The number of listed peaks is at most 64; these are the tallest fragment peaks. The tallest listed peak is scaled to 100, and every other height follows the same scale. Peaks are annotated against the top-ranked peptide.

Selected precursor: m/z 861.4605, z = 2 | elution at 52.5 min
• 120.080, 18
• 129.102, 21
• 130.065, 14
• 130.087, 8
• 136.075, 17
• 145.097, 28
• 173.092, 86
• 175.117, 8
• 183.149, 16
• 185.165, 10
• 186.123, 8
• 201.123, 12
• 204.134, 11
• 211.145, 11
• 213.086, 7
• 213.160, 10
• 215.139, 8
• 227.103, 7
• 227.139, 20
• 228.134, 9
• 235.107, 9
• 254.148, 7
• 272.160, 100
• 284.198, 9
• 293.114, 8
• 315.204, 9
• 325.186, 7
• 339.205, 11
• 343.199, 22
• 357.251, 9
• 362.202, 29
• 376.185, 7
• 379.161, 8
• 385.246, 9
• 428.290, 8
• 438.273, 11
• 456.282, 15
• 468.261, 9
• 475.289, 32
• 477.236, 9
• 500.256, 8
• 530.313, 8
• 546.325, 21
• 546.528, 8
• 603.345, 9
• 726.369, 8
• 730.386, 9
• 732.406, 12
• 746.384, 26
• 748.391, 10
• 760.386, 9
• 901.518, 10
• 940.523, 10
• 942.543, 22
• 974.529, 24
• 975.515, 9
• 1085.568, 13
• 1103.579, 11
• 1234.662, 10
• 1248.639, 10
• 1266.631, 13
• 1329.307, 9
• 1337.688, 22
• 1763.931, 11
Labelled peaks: 129.102 y1-H2O, 130.087 y1-NH3, 136.075 imm(Y), 145.097 a2, 173.092 b2, 183.149 PI-CO internal, 185.165 VI-CO internal, 186.123 y2-H2O, 204.134 y2, 211.145 PI internal, 213.160 VI internal, 227.103 EP internal, 235.107 AY internal, 254.148 b3-H2O, 272.160 b3, 284.198 AVI internal, 293.114 YE internal, 343.199 AIGT internal, 357.251 a4, 362.202 y4, 385.246 b4, 428.290 a5, 438.273 b5-H2O, 456.282 b5, 475.289 y5, 477.236 IAYE internal, 546.325 y6, 730.386 b7-H2O, 746.384 y7-H2O, 748.391 b7, 940.523 b9-H2O, 974.529 y9, 1085.568 y10-H2O, 1103.579 y10, 1248.639 y11-H2O, 1266.631 y11, 1337.688 y12
Match: TAVIAYEPIW(diox)AIGTGK
Posterior probability: 55%
Next best: another sequence or form (confidence 45%)

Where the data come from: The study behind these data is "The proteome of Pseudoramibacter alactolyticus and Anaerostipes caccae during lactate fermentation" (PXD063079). Organisms in this study: Anaerostipes caccae and Pseudoramibacter alactolyticus. Mid-exponential cell pellets lysed by bead beating in deoxycholate/B-PER, TCA precipitation, reduction/alkylation, trypsin digestion, C18 tip cleanup; label-free nanoLC-MS/MS on Q Exactive, C18, positive mode, Top10 DDA. Sample conditions: material: cells; time: mid-exponential phase. Protease: trypsin. MS2 spectra: HCD, acquired on Q Exactive.